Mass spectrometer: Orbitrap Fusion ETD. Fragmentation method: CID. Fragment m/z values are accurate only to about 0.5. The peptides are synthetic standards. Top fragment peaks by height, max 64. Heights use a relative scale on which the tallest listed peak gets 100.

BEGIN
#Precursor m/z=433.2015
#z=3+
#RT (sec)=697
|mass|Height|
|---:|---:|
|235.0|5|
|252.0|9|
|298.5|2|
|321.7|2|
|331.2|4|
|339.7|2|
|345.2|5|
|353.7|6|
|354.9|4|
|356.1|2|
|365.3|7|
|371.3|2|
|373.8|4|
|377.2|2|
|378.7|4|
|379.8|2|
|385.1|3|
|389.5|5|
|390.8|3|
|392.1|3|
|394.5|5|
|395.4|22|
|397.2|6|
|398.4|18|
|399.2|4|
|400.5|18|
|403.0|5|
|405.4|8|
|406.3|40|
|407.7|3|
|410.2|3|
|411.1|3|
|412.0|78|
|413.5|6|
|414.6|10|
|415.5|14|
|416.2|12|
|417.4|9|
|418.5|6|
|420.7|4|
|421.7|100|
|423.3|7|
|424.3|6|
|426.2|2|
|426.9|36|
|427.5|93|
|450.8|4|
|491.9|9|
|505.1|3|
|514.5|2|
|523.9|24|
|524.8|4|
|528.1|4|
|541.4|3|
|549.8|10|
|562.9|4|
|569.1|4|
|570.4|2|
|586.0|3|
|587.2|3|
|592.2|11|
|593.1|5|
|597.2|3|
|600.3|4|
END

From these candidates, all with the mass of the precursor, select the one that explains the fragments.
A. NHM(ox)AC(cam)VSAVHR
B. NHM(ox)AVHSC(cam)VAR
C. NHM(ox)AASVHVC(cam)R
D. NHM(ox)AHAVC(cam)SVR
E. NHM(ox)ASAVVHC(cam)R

NHM(ox)AVHSC(cam)VAR, option B. Per candidate, the matched b and y ions number 8 for A, 11 for B, 6 for C, 7 for D and 7 for E.

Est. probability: 99%
Annotated peaks: 252.0 -> b2, 395.4 -> y10^3, 414.6 -> y7^2, 427.5 -> parent-H2O^3, 523.9 -> y9^2, 592.2 -> y5 or y10^2